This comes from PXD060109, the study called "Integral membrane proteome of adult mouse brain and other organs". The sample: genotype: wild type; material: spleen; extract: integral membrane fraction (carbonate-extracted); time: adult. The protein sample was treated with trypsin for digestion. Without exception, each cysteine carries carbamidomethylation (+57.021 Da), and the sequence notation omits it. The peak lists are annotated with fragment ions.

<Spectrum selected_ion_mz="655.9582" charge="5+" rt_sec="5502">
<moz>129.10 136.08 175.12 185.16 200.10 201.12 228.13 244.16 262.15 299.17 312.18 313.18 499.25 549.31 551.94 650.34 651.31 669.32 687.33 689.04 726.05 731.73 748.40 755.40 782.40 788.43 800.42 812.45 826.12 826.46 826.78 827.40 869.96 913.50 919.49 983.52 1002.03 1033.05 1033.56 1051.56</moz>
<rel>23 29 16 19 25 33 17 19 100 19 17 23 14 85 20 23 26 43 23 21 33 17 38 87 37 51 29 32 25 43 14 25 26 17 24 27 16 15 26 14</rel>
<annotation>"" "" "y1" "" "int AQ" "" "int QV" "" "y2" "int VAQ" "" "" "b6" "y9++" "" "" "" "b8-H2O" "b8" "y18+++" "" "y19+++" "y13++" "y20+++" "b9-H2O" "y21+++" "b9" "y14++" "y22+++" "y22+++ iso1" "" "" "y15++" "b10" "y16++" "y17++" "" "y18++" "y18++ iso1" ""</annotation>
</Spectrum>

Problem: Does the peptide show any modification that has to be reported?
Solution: No.

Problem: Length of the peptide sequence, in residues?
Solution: The peptide has 31 residues.

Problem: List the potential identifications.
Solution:
1) SPVAGSSTILVAQVQVDKPVSDLRKPEPDSR - 95%

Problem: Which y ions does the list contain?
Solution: y1, y2, y9, y13, y14, y15, y16, y17, y18, y19, y20, y21 and y22.

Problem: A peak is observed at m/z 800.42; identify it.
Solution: The ion b9 accounts for m/z 800.42: the first 9 residues (SPVAGSSTI), charge 1+.

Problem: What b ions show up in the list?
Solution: b6, b8, b9 and b10.